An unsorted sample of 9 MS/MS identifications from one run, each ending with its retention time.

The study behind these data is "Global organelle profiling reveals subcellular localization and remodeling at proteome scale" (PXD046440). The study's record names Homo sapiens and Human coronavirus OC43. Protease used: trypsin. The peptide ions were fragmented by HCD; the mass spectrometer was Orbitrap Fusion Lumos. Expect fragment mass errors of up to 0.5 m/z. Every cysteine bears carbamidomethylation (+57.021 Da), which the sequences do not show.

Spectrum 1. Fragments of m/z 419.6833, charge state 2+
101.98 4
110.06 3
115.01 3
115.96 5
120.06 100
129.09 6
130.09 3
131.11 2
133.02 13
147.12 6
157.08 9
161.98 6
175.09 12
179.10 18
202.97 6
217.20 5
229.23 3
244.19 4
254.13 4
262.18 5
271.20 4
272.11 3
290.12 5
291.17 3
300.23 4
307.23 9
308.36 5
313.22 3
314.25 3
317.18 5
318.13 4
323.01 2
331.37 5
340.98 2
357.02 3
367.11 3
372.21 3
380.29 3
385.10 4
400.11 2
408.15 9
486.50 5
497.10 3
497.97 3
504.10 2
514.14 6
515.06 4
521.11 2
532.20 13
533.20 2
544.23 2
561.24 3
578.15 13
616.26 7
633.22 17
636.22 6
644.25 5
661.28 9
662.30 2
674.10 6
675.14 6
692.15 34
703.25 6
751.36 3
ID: SDDLTCK
Confidence: 99%
Explained peaks:
692.15 → b6
532.20 → b5
175.09 → a2
307.23 → y2
408.15 → y3
636.22 → y5
147.12 → y1
129.09 → y1-H2O
202.97 → b2
514.14 → b5-H2O
751.36 → y6
533.20 → b5 iso1
tR = 0.1 min

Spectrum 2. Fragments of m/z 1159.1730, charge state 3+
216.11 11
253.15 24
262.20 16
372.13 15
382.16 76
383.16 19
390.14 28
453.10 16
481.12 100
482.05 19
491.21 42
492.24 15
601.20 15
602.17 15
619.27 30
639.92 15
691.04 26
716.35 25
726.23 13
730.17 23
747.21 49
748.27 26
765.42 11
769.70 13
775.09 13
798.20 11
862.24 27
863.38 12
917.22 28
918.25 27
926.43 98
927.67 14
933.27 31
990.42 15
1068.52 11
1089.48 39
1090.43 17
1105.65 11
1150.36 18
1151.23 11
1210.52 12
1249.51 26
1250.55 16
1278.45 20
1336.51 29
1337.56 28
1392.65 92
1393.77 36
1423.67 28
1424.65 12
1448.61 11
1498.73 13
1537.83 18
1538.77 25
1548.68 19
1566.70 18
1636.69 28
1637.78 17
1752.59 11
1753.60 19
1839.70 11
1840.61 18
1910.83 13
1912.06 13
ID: DHEVPLGNAGCQTSVASSQNSSCGDGIQQTQDK
Confidence: 99%
Explained peaks:
481.12 → b4
1392.65 → y27++
382.16 → b3
747.21 → y6
491.21 → y4
1089.48 → y10
933.27 → b9
619.27 → y5
1336.51 → y12
390.14 → y3
1423.67 → y13
1636.69 → b16
1337.56 → y12 iso1
862.24 → b17++ or b8
1249.51 → y11
1538.77 → y30-H2O++
253.15 → b2
1278.45 → b12
482.05 → b4 iso1
383.16 → b3 iso1
1548.68 → b15-NH3
1150.36 → b11
1090.43 → y10 iso1
1637.78 → b16 iso1
262.20 → y2
990.42 → b10
601.20 → y5-H2O
492.24 → y4 iso1
639.92 → b12++
372.13 → y3-H2O
1910.83 → y18
1424.65 → y13 iso1
1151.23 → b11 iso1
1448.61 → b14-H2O
1839.70 → y17
1752.59 → y16
tR = 29.3 min

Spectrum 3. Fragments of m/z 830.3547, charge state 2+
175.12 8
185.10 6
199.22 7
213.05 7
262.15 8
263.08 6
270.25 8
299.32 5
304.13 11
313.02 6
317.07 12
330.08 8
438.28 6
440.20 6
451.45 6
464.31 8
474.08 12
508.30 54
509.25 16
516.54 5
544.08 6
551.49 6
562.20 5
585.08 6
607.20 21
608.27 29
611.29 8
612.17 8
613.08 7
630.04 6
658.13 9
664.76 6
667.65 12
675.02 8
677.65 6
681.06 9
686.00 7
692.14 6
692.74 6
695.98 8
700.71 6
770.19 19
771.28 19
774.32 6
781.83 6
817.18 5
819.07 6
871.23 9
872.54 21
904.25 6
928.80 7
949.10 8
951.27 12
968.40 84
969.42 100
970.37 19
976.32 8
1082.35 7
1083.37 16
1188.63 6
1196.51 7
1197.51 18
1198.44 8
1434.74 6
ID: SNDM[Oxidation]NNPTYVGFER
Confidence: 99%
Explained peaks:
968.40 → y8
508.30 → y4
607.20 → y5
771.28 → b7-H2O
770.19 → y6
509.25 → y4 iso1
317.07 → b3
304.13 → y2
871.23 → y7
675.02 → b6-NH3
175.12 → y1
1082.35 → y9
1196.51 → y10
185.10 → b2-NH3
692.14 → b6
tR = 28.4 min

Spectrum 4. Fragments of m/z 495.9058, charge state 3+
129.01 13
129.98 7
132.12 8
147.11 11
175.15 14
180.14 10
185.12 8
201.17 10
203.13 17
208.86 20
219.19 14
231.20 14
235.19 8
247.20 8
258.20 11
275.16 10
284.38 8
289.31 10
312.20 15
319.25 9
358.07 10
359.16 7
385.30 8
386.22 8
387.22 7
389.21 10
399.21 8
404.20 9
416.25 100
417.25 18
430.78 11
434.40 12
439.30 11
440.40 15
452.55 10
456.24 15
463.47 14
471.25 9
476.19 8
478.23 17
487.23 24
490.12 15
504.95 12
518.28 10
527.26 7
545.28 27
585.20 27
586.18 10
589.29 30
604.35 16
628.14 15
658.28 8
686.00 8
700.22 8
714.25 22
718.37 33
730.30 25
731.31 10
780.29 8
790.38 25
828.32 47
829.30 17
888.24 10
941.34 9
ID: RNNAEENLEPSGR
Confidence: 99%
Explained peaks:
416.25 → y4
828.32 → b7
545.28 → y5
585.20 → b5
714.25 → b6
208.86 → y4++
417.25 → y4 iso1
829.30 → b7 iso1
628.14 → b11++
490.12 → p-H2O+++
456.24 → b4
175.15 → y1
586.18 → b5 iso1
319.25 → y3
471.25 → b8++
658.28 → y6
385.30 → b3
399.21 → y4-NH3
tR = 9.8 min

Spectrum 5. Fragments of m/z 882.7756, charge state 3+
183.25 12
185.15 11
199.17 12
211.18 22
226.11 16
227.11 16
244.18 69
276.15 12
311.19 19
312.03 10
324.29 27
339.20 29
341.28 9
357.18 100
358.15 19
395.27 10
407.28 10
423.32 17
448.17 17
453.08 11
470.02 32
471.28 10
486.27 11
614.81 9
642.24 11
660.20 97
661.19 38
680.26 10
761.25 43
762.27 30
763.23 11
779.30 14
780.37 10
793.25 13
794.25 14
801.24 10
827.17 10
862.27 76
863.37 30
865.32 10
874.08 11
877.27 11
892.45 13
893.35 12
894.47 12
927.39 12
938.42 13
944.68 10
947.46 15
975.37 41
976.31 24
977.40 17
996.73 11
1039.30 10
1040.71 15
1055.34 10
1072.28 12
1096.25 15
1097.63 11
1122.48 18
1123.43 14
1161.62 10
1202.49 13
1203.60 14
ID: ENIIPLLVTSNSDQFLTTPDGDEK
Confidence: 99%
Explained peaks:
357.18 → b3
660.20 → y6
862.27 → y8
244.18 → b2
761.25 → y7
975.37 → y9
661.19 → y6 iso1
470.02 → b4
863.37 → y8 iso1
976.31 → y9 iso1
358.15 → b3 iso1
1122.48 → y10
448.17 → y4
1040.71 → y19++
1123.43 → y10 iso1
892.45 → b8
276.15 → y2
927.39 → y17++
642.24 → y6-H2O
680.26 → b6
tR = 64.3 min

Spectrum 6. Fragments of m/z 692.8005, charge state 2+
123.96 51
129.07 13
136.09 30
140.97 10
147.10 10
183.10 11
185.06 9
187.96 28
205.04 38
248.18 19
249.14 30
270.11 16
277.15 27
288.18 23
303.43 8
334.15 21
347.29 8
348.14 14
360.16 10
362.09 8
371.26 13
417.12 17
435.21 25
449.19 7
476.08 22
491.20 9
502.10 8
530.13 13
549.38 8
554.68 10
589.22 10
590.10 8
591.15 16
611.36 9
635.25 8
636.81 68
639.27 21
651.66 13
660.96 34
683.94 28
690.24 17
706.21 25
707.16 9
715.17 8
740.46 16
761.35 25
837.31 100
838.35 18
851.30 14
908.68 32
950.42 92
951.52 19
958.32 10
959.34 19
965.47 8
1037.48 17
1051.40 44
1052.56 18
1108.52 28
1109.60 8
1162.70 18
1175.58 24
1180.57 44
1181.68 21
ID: GM[Oxidation]ETIMDDEVTK
Confidence: 99%
Explained peaks:
837.31 → y7
950.42 → y8
1051.40 → y9
1180.57 → y10
205.04 → b2
683.94 → p-H2O++
706.21 → y6
435.21 → b4
476.08 → y4 or y8++
334.15 → b3
1181.68 → y10 iso1
951.52 → y8 iso1
248.18 → y2
838.35 → y7 iso1
1052.56 → y9 iso1
417.12 → b4-H2O
591.15 → y5
530.13 → b5-H2O
129.07 → y1-H2O
147.10 → y1
707.16 → y6 iso1
347.29 → y3
tR = 25.8 min

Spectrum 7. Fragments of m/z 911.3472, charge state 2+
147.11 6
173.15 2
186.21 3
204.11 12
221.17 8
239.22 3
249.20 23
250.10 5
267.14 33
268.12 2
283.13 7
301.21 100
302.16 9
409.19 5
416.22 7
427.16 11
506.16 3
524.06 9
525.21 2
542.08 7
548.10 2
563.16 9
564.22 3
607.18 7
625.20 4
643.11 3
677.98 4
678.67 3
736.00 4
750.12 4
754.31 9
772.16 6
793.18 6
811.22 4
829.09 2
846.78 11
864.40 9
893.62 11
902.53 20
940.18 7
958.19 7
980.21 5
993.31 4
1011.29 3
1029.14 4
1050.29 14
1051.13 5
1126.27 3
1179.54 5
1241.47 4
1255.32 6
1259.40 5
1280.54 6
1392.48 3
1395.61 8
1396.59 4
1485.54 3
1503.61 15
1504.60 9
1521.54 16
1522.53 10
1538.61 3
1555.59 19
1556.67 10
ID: EHCDTEGEADDFDPGK
Confidence: 99%
Explained peaks:
301.21 → y3
267.14 → b2
249.20 → b2-H2O
902.53 → p-H2O++
1555.59 → y14
1521.54 → b13
1503.61 → b13-H2O
1050.29 → y10
204.11 → y2
846.78 → y15++
427.16 → b3
1522.53 → b13 iso1
1556.67 → y14 iso1
754.31 → b6-H2O
1504.60 → b13-H2O iso1
864.40 → y8
524.06 → b4-H2O
563.16 → y5
1395.61 → y13
542.08 → b4
416.22 → y4
283.13 → y3-H2O
958.19 → b8
147.11 → y1
772.16 → b6
1280.54 → y12
409.19 → b3-H2O
1051.13 → y10 iso1
1259.40 → b11
1179.54 → y11
625.20 → b5-H2O
993.31 → y9
1396.59 → y13 iso1
811.22 → b7-H2O
1241.47 → b11-H2O
239.22 → a2
643.11 → b5
1011.29 → b9-H2O
186.21 → y2-H2O
1538.61 → y14-NH3
564.22 → y5 iso1
525.21 → b4-H2O iso1
tR = 18.9 min

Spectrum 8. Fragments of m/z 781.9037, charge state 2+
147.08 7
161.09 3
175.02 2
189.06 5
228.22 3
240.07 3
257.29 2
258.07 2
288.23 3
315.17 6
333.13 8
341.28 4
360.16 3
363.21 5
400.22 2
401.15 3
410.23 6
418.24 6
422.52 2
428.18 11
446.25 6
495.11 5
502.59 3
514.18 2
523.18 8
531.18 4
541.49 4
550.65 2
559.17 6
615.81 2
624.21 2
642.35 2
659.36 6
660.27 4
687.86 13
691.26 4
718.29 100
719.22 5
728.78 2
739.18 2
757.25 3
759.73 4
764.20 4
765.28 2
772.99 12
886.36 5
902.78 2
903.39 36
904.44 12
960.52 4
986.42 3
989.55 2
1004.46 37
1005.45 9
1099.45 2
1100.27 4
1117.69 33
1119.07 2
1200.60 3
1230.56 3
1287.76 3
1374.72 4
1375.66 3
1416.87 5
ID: STGSLLTPTRGESEK
Confidence: 99%
Explained peaks:
1004.46 → y9
903.39 → y8
1117.69 → y10
687.86 → y13++
904.44 → y8 iso1
772.99 → p-H2O++
428.18 → b5-H2O
1005.45 → y9 iso1
333.13 → b4
147.08 → y1
418.24 → a5
315.17 → b4-H2O
446.25 → b5
659.36 → y12++
363.21 → y3
886.36 → y8-NH3
189.06 → b2
1374.72 → y13
1200.60 → b12
1287.76 → b13
757.25 → b8
161.09 → a2
228.22 → b3-H2O
1375.66 → y13 iso1
1230.56 → y11
615.81 → y11++
258.07 → y2-H2O
642.35 → b7-H2O
tR = 16.1 min

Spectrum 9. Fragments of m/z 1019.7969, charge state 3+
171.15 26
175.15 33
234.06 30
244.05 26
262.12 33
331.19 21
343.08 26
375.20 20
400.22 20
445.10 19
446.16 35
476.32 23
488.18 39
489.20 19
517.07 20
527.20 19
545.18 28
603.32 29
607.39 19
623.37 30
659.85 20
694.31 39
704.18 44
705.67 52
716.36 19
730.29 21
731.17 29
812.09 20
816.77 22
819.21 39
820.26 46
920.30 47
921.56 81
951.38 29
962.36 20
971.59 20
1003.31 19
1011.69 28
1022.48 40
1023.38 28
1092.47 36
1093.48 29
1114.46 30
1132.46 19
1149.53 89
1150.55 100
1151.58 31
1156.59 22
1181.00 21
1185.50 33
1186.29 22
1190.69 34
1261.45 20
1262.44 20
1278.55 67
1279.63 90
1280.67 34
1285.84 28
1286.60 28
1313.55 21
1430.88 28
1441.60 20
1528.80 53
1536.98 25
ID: TTQDVNAGEGSEFADSGIEGATTDTDLLSR
Confidence: 99%
Explained peaks:
1149.53 → y11
1278.55 → y12
920.30 → y8
704.18 → y6
819.21 → y7
488.18 → y4
1092.47 → y10
446.16 → b4
262.12 → y2
175.15 → y1
603.32 → y5
1093.48 → y10 iso1
1285.84 → b26++
545.18 → b5
244.05 → y2-H2O
730.29 → b7
331.19 → b3
1261.45 → y12-NH3
375.20 → y3
1262.44 → y12-NH3 iso1
1132.46 → y11-NH3
527.20 → b5-H2O
tR = 50.8 min